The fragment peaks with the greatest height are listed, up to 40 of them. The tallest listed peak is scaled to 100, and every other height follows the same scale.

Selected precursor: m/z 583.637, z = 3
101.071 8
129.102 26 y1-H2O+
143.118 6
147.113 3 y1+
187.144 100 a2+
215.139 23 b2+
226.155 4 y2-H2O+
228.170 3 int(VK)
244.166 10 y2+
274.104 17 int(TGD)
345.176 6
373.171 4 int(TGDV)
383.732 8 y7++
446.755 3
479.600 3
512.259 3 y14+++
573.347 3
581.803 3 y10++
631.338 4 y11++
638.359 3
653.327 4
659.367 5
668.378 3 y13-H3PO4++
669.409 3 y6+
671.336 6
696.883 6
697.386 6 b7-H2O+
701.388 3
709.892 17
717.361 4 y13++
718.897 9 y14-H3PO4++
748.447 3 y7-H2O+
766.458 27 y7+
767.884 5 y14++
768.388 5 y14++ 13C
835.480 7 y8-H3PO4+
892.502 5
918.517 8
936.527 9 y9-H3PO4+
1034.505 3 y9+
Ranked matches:
#1 TLTGDVKTS(ph)PPRTAPK	95%
Calculated mass: 1747.8870 Da
Source protein: AKT-interacting protein (AKTIP, Q9H8T0)
Residues: 22-37
Neutral mass: 1747.889 Da
Stretches of unproven order: T1-L2, G4-D5, T8-S9, P11-A14

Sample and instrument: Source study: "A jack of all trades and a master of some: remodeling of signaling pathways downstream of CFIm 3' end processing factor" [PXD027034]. Source organism: Homo sapiens. Experimental condition: material: cultured cells (cell line). Spectrometer: Q Exactive HF.